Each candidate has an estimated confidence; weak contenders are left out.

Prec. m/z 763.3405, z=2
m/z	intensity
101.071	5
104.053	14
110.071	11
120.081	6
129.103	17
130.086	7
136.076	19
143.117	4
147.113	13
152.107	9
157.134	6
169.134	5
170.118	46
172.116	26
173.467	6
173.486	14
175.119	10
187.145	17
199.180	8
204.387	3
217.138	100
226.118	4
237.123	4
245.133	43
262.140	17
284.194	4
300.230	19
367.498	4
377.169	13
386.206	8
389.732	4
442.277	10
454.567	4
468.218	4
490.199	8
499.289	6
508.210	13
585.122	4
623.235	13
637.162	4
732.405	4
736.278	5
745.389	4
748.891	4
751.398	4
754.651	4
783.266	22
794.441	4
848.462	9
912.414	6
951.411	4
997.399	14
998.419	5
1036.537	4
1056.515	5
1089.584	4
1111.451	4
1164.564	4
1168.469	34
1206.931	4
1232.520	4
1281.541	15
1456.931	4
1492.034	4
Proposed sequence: MLLGNK[+86.0368]C[+57.0215]DMDDK, 0.90
Theoretical neutral mass: 1524.6622 Da
Precursor error: +2.8 ppm
Bonds covered: 10 of 11
Source protein: Ras-related protein Rab-10 (Rab10, P61027)
Precursor neutral mass: 1524.666 Da
Order not shown by the fragments: M1-L2
Fragment annotation:
- M immonium, 104.053
- y1-H2O, 129.103
- y1-NH3, 130.086
- y1, 147.113
- a2, 217.138
- b2, 245.133
- y2, 262.140
- y3, 377.169
- int(GNK[+86.0368]), 386.206
- y4-H2O, 490.199
- int(LGNK[+86.0368]), 499.289
- y4, 508.210
- y5, 623.235
- y6, 783.266
- y7, 997.399
- y8, 1111.451
- y9, 1168.469
- y10, 1281.541

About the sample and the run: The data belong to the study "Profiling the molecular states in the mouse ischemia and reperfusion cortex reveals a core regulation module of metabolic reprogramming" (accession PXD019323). Sample organism: Mus musculus. Protein cleavage by trypsin. Spectra were recorded on Q Exactive Plus using HCD fragmentation.